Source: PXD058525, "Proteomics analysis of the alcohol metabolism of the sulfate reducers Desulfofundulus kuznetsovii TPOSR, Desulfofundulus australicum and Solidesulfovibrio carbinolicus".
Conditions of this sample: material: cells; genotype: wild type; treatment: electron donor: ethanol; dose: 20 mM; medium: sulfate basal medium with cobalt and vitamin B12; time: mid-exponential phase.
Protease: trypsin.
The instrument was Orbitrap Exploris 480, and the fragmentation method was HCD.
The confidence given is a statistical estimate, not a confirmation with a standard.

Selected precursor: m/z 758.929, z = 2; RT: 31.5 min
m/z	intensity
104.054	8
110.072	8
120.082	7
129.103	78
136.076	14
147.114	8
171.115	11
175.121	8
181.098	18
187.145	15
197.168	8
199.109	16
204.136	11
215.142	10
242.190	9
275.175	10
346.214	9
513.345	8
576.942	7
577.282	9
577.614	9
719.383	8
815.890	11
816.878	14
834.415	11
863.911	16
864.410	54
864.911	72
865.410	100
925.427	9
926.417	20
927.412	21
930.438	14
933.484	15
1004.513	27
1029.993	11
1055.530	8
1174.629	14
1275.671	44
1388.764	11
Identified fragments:
- Imm-M, 104.05
- y1-H2O+, 129.10
- y1+, 147.11
- y2+, 204.14
- b2+, 242.19
- y3+, 275.18
- y4+, 346.21
- b5+, 513.35
- y7+, 719.38
- y8+, 834.42
- y9+, 933.48
- y10+, 1004.51
- y12+, 1174.63
- y13+, 1275.67
- y14+, 1388.76
Interpretation: KITGLAVDLMEAAGK, 0.99
Molecular formula: C66H117N17O21S
Theoretical neutral mass: 1515.8331 Da
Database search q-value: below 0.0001
Measured neutral mass: 1515.843 Da
Stretches of unproven order: G4-L5, L9-E11